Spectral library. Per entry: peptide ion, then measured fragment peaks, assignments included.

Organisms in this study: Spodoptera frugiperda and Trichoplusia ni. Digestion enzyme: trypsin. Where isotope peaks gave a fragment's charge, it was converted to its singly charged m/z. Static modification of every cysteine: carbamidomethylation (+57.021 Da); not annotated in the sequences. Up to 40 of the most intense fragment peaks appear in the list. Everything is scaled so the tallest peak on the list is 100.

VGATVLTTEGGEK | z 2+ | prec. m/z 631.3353
110.071 = 6% | 129.102 = 22% "a2" | 147.112 = 12% "y1" | 157.097 = 64% "b2" | 173.092 = 9% "AT internal" | 173.128 = 21% "TV-CO internal"
183.112 = 18% "TV-H2O internal" | 199.144 = 5% | 201.123 = 14% "TV internal" | 212.102 = 23% "GAT-H2O internal" | 213.159 = 5% "VL internal" | 228.134 = 23% "b3"
230.113 = 16% "GAT internal" | 240.134 = 6% | 254.149 = 10% | 258.144 = 7% "y2-H2O" | 282.181 = 6% | 283.176 = 17%
284.157 = 6% | 301.186 = 7% "a4" | 311.171 = 58% "b4-H2O" | 329.181 = 24% "b4" | 333.176 = 11% "y3" | 339.202 = 7%
365.217 = 8% | 382.244 = 9% | 383.226 = 5% | 390.197 = 45% "y4" | 400.254 = 5% | 410.239 = 12% "b5-H2O"
424.254 = 6% | 501.228 = 6% "y5-H2O" | 519.240 = 19% "y5" | 620.287 = 31% "y6" | 721.334 = 72% "y7" | 816.408 = 10% "y8-H2O"
834.418 = 100% "y8" | 933.487 = 33% "y9" | 1034.532 = 19% "y10" | 1162.592 = 18% "y12"
Chance of being right: 0.99

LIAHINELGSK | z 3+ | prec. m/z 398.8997
110.072 = 92% "Imm-H" | 120.081 = 59% | 129.102 = 43% "y1-H2O" | 130.086 = 25% "y1-NH3" | 136.087 = 12% | 143.118 = 20%
147.113 = 32% "y1" | 156.077 = 26% | 157.134 = 9% | 166.061 = 18% | 166.086 = 16% | 175.119 = 14%
181.109 = 27% "AH-CO internal" | 192.077 = 31% | 199.180 = 58% "a2" | 209.103 = 100% "AH internal" | 216.134 = 8% "y2-H2O" | 223.155 = 21% "HI-CO internal"
228.134 = 7% "IN internal" | 234.145 = 17% "y2" | 244.093 = 9% "NE internal" | 244.165 = 13% | 251.150 = 19% "HI internal" | 291.167 = 42% "y3"
304.176 = 7% | 322.187 = 42% "IAH internal" | 357.176 = 16% "INE internal" | 404.250 = 24% "y4" | 494.236 = 7% "HINE internal" | 517.236 = 38%
533.293 = 9% "y5" | 565.272 = 9% | 625.282 = 15% | 630.313 = 9% "y6-NH3" | 633.334 = 7% | 647.335 = 40% "y6"
760.419 = 56% "y7" | 879.462 = 9% "y8-H2O" | 897.479 = 78% "y8" | 968.516 = 25% "y9"
Chance of being right: 0.99

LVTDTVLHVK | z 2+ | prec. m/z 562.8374
110.072 = 25% "Imm-H" | 120.081 = 68% | 129.102 = 25% "y1-H2O" | 130.086 = 11% "y1-NH3" | 131.082 = 7% | 136.076 = 21%
147.113 = 17% "y1" | 158.092 = 8% | 169.134 = 20% | 173.129 = 6% "VT-CO internal" | 175.119 = 10% | 185.165 = 100% "a2"
201.123 = 8% "VT internal" | 209.140 = 7% "HV-CO internal" | 213.160 = 25% "b2" | 217.082 = 6% "TD internal" | 233.165 = 36% | 237.135 = 14% "HV internal"
246.181 = 10% "y2" | 251.150 = 8% "LH internal" | 261.157 = 21% | 267.116 = 12% | 300.120 = 6% | 343.161 = 6%
350.218 = 10% "VLH internal" | 383.240 = 26% "y3" | 399.186 = 6% | 458.244 = 6% | 496.323 = 13% "y4" | 639.347 = 8%
667.339 = 22% | 696.440 = 14% "y6" | 766.411 = 14% | 801.372 = 13% | 811.468 = 10% "y7" | 865.363 = 9%
882.449 = 6% | 912.514 = 33% "y8" | 928.478 = 6% | 1122.708 = 6%
Chance of being right: 0.99

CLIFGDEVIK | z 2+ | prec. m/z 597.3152
110.072 = 16% | 120.081 = 34% "Imm-F" | 129.102 = 17% "y1-H2O" | 130.086 = 11% "y1-NH3" | 133.043 = 24% "a1" | 136.076 = 16%
147.113 = 19% "y1" | 155.118 = 9% | 157.134 = 7% | 159.092 = 9% | 161.038 = 9% | 175.119 = 24%
183.113 = 10% | 183.149 = 20% | 211.144 = 10% | 227.103 = 14% | 229.100 = 8% | 231.113 = 13%
246.127 = 100% "a2" | 260.197 = 11% "y2" | 274.122 = 39% "b2" | 302.099 = 7% "GDE internal" | 330.993 = 8% | 387.206 = 10% "b3"
401.167 = 8% "GDEV internal" | 404.976 = 8% | 416.262 = 13% | 422.003 = 39% | 449.167 = 8% "FGDE internal" | 515.330 = 28%
548.237 = 9% | 630.358 = 16% | 660.357 = 9% "y6" | 661.334 = 9% | 743.442 = 18% | 757.446 = 12%
807.422 = 25% "y7" | 821.374 = 7% | 920.507 = 19% "y8" | 984.437 = 13%
Chance of being right: 0.99